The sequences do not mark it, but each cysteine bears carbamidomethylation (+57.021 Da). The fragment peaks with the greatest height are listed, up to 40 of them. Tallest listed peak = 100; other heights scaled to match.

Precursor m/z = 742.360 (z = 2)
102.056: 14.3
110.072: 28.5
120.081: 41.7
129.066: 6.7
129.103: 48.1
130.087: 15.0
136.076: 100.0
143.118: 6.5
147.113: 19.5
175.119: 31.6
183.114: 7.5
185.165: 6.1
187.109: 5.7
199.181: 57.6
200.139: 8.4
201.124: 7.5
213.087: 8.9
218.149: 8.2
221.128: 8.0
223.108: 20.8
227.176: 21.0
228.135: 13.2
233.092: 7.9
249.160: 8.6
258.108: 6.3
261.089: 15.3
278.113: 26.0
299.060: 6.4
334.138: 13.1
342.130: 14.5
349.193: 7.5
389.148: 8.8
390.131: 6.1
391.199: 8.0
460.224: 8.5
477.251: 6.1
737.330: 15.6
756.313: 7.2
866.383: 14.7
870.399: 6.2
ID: LLYN[Deamidated]LEMEQMAK 0.98
Mods: deamidation on N4; Theoretical neutral mass: 1482.7098 Da; Explained intensity: 58%; Bonds covered: 7 of 11; Observed mass: 1482.705 Da
Identified fragments:
| m/z | ion |
|---|---|
| 102.06 | imm(E) |
| 129.10 | y1-H2O |
| 130.09 | y1-NH3 |
| 136.08 | imm(Y) |
| 147.11 | y1 |
| 199.18 | a2 |
| 200.14 | y2-H2O |
| 201.12 | y2-NH3 |
| 218.15 | y2 |
| 227.18 | b2 |
| 258.11 | internal-EQ |
| 261.09 | internal-EM |
| 349.19 | y3 |
| 389.15 | internal-MEQ |
| 390.13 | internal-EME |
| 460.22 | y4-NH3 |
| 477.25 | y4 |
| 737.33 | y6 |
| 866.38 | y7 |

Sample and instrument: Taxon: Homo sapiens. Sample details: strain: HUVEC (primary human umbilical vein endothelial cells); material: endothelial cells; treatment: interleukin 1-beta; extract: cytoplasmic fraction; method: Q Exactive, data-dependent acquisition, label-free. Protein digestion was performed with trypsin. Peptides were fragmented with HCD.